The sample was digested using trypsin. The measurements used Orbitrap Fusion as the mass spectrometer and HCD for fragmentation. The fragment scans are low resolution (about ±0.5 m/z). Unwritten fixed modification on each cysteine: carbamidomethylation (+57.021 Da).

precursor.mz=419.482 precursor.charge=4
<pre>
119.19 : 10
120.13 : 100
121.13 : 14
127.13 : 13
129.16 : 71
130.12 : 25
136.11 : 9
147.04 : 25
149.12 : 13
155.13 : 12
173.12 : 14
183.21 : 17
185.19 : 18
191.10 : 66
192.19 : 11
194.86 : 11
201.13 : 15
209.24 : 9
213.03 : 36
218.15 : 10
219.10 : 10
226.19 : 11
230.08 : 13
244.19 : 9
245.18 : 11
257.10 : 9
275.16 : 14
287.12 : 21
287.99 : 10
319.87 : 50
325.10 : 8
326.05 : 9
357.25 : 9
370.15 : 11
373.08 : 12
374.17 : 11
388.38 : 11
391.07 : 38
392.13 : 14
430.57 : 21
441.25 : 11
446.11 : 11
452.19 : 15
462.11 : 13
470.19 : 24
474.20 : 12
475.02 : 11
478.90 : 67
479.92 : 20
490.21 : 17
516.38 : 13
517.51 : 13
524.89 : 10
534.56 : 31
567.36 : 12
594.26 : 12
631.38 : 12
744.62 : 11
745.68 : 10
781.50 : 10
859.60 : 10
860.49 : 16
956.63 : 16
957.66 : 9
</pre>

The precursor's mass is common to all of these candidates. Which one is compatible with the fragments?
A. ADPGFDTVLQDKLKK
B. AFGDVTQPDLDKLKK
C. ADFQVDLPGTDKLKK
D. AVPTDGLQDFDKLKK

AFGDVTQPDLDKLKK, choice B. b and y ions matched to peaks: 10 for A, 19 for B, 11 for C and 10 for D.

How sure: 0.99
Peak labels:
  120.13 immonium F
  147.04 y1+
  191.10 a2+
  275.16 y2+
  319.87 y8+++
  373.08 b4-H2O+
  388.38 y3+
  391.07 b4+
  392.13 b4+ M+1
  430.57 y7++
  478.90 y8++
  490.21 b5+
  516.38 y4+
  631.38 y5+
  859.60 y7+
  956.63 y8+
  957.66 y8+ M+1